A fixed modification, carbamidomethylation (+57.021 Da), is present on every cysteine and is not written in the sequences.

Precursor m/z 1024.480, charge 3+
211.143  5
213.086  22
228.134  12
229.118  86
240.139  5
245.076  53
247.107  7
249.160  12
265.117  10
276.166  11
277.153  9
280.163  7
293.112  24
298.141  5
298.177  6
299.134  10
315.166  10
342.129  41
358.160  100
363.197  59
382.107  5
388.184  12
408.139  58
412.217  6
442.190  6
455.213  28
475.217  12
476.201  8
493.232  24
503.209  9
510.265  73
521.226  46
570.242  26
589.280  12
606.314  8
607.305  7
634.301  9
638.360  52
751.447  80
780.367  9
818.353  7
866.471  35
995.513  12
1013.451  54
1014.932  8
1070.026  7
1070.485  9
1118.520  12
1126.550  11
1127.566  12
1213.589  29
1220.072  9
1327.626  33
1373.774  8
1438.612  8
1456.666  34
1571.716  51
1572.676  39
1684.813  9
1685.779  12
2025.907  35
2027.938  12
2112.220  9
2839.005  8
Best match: LDEYLNSPLPDEIDENSMEDIKFSTR picked at isotope +1
Estimated confidence: fairly confident
Elemental formula: C132H204N32O50S | Monoisotopic mass: 3069.4125 Da | Precursor neutral mass: 3070.418 Da (M+1 peak) | Order not shown by the fragments: L1-D2, N6-S7, P8-L9, P10-I13, T25-R26
Labelled peaks: 211.143: internal PL; 213.086: internal PD; 228.134: internal LN; 229.118: b2; 245.076: internal DE; 249.160: internal YL-CO; 265.117: internal EY-CO; 276.166: y2; 277.153: internal YL; 280.163: internal SPL-H2O; 293.112: internal EY; 298.177: internal SPL; 299.134: internal NSP; 315.166: internal LNS; 342.129: internal PDE; 358.160: b3; 363.197: y3; 408.139: internal DEY; 412.217: internal LNSP; 455.213: internal LPDE; 493.232: y4-NH3; 503.209: b4-H2O; 510.265: y4; 521.226: b4; 570.242: internal PDEID; 606.314: a5; 607.305: y10²⁺; 634.301: b5; 638.360: y5; 751.447: y6; 818.353: b7-NH3; 866.471: y7; 995.513: y8; 1013.451: y17²⁺; 1118.520: y19²⁺; 1126.550: y9; 1213.589: y10; 1327.626: y11; 1456.666: y12; 1571.716: y13; 2025.907: y17

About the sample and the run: Sample organism: Homo sapiens. The sample: material: cultured cells; fraction: HILIC fraction 11. The proteins were cleaved with trypsin. The fragments were produced by HCD.